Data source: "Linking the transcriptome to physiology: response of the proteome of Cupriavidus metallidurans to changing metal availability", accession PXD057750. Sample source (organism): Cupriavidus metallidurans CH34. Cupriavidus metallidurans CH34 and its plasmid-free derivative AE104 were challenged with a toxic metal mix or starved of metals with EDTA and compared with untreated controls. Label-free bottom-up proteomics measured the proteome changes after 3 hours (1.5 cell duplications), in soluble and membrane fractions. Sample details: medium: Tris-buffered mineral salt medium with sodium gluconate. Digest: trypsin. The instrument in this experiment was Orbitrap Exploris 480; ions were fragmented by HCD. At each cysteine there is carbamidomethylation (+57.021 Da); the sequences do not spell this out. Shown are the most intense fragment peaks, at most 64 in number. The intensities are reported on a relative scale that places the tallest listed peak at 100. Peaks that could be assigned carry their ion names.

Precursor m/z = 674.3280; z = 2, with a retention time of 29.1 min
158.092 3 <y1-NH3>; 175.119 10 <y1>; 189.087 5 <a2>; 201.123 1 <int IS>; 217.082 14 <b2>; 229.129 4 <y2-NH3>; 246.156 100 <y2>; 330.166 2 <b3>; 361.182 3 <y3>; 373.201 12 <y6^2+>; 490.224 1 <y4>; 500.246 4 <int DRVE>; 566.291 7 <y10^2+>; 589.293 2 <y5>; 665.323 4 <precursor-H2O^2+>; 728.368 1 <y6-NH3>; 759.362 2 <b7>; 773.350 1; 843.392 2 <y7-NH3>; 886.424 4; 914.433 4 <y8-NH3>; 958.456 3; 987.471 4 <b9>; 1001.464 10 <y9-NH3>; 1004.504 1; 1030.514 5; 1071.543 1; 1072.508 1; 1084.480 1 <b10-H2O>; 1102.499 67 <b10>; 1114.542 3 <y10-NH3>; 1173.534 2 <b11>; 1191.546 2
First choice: SEISADRVEDAR - very strong
Modified residues: none | Monoisotopic mass: 1346.6426 Da | Precursor error: -0.9 ppm | Matched intensity: 94% | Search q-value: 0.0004 | Protein match: 30S ribosomal protein S1 (rpsA, Q1LQG8) | Position in protein: 486-497 | Stretches of unproven order: S1-E2, S4-D6